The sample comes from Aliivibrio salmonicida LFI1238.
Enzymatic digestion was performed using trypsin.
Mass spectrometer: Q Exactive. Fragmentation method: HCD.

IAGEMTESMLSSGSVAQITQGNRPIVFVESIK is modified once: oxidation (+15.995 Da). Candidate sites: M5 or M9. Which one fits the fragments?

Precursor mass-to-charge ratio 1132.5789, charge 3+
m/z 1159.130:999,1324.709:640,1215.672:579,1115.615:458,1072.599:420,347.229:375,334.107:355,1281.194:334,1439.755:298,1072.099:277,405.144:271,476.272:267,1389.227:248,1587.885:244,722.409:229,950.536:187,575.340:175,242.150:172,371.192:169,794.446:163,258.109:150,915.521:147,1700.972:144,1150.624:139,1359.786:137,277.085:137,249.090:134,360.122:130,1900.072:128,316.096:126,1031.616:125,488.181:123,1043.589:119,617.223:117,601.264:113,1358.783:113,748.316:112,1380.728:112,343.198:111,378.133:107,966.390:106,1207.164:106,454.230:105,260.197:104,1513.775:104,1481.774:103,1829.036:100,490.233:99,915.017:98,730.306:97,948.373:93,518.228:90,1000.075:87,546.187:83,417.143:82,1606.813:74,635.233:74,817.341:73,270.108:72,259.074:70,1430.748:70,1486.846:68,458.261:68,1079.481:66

IAGEM[Oxidation]TESMLSSGSVAQITQGNRPIVFVESIK, with M5 as the site. Putting the modification on M5 matches y24++ at 1281.194, y25++ at 1324.709 and y27++ at 1439.755; putting it on M9 does not.

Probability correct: 0.99
Interpreted peaks: 1159.130 (y22++) | 1324.709 (y25++) | 1215.672 (y23++) | 1115.615 (y21++) | 1072.599 (y20++ isotope) | 347.229 (y3) | 334.107 (internal GEM[Oxidation]) | 1281.194 (y24++) | 1439.755 (y27++) | 1072.099 (y20++) | 405.144 (internal AGEM[Oxidation]) | 476.272 (y4) | 1389.227 (y26++) | 1587.885 (y14) | 722.409 (y6) | 950.536 (y17++) | 575.340 (y5) | 242.150 (b3) | 371.192 (b4) | 794.446 (y14++) | 258.109 (internal AGE) | 915.521 (y16++ isotope) | 1700.972 (y15) | 1150.624 (y22-NH3++) | 1359.786 (y12 isotope) | 277.085 (internal EM[Oxidation]) | 249.090 (internal M[Oxidation]T) | 360.122 (internal EM[Oxidation]T-H2O) | 1900.072 (y17) | 316.096 (internal GEM[Oxidation]-H2O) | 1031.616 (y9) | 1043.589 (y19++) | 601.264 (b6-H2O) | 1358.783 (y12) | 748.316 (b7) | 1380.728 (y26-NH3++) | 343.198 (a4) | 378.133 (internal EM[Oxidation]T) | 966.390 (b9) | 1207.164 (y23-NH3++) | 454.230 (b5-CH4SO) | 260.197 (y2) | 1829.036 (y16) | 490.233 (a5) | 915.017 (y16++) | 730.306 (b7-H2O) | 948.373 (b9-H2O) | 518.228 (b5) | 1000.075 (y18++) | 817.341 (b8-H2O) | 259.074 (internal EM[Oxidation]-H2O) | 1430.748 (y27-H2O++) | 1486.846 (y13) | 458.261 (y4-H2O) | 1079.481 (b10)